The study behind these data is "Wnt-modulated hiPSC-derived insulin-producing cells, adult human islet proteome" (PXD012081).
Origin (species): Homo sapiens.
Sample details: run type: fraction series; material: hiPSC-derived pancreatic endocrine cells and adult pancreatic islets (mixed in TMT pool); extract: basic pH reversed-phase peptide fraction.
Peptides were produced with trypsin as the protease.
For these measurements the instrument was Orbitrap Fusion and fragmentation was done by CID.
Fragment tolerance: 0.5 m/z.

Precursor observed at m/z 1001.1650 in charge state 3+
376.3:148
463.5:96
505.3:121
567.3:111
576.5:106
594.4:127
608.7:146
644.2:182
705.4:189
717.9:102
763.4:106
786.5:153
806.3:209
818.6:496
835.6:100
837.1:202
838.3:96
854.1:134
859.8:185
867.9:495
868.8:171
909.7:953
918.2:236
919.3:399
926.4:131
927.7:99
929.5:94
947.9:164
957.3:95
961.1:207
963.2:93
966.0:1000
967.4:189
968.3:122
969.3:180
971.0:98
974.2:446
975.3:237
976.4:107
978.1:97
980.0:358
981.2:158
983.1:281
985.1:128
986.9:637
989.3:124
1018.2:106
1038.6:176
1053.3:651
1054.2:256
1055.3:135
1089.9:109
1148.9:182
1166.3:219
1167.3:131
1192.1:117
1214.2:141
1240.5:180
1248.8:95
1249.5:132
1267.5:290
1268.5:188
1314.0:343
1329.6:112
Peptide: (+229.16)-AEHPVYNM(+15.99)VM(+15.99)SDVTISC(+57.02)TSLEK(+229.16) (99%)
Mods: a TMT 6/10/11-plex tag on the N-terminus, oxidation on M8, oxidation on M10, carbamidomethylation on C17 and a TMT 6/10/11-plex tag on K22; Molecular formula: C122[13C]8H211N29[15N]2O43S3; Calculated monoisotopic mass: 3000.4648 Da; Share of listed intensity explained: 42%; Bonds covered: 13 of 21; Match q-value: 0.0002; Organism: Homo sapiens; Measured neutral mass: 3000.473 Da; Order taken from the database: A1-H3, P4-V5, N7-M8, V9-D12, S19-L20
Marked peaks: {"909.7": "b14-H2O²⁺ or b14-NH3²⁺", "1053.3": "y7", "818.6": "b12²⁺", "867.9": "b13²⁺", "1314.0": "b21²⁺", "1267.5": "y9", "1054.2": "y7 M+1", "918.2": "b14²⁺", "1166.3": "y8", "806.3": "y5", "705.4": "y4", "1148.9": "b18²⁺", "1038.6": "y16²⁺", "376.3": "y1", "926.4": "b6", "1167.3": "y8 M+1", "594.4": "b8²⁺", "505.3": "y2", "567.3": "b3", "763.4": "b5", "1018.2": "b16²⁺", "1248.8": "b20²⁺"}